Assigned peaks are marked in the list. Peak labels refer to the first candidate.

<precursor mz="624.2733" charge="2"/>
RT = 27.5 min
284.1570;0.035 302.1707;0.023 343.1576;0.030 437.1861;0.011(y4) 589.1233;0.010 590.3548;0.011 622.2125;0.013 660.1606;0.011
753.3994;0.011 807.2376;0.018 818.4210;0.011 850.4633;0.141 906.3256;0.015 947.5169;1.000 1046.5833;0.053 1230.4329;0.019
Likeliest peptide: GFDTQVYTTSE 0.60

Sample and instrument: The sample was sourced from Caulobacter vibrioides NA1000. The digestion used trypsin. The data come from timsTOF Pro.